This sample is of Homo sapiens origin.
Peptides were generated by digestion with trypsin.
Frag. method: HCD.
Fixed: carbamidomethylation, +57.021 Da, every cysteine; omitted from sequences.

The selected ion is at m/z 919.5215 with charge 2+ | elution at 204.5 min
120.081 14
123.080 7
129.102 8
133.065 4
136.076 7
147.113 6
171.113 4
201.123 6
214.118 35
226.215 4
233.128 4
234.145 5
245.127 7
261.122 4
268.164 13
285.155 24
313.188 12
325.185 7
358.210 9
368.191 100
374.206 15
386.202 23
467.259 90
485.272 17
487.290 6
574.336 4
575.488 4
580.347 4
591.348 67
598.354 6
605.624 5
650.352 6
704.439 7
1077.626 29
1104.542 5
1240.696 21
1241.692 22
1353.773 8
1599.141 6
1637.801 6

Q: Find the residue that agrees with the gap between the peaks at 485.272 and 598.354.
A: The spacing of 113.082 matches leucine or isoleucine (L/I), whose residue mass is 113.084.

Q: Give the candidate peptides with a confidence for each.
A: [Carbamyl]-GLATVIYPYLLPFISK
Probability correct: 99%

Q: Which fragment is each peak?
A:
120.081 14 immonium F
123.080 7 ?
129.102 8 y1-H2O+
133.065 4 ?
136.076 7 immonium Y
147.113 6 y1+
171.113 4 ?
201.123 6 int TV
214.118 35 b2+
226.215 4 ?
233.128 4 int YP-CO
234.145 5 y2+
245.127 7 int PF
261.122 4 int YP
268.164 13 ?
285.155 24 b3+
313.188 12 ?
325.185 7 ?
358.210 9 a4+
368.191 100 b4-H2O+
374.206 15 int IYP
386.202 23 b4+
467.259 90 b5-H2O+
485.272 17 b5+
487.290 6 int PYLL
574.336 4 ?
575.488 4 ?
580.347 4 b6-H2O+
591.348 67 y5+
598.354 6 b6+
605.624 5 ?
650.352 6 ?
704.439 7 y6+
1077.626 29 y9+
1104.542 5 ?
1240.696 21 y10+
1241.692 22 y10+ isotope
1353.773 8 y11+
1599.141 6 ?
1637.801 6 ?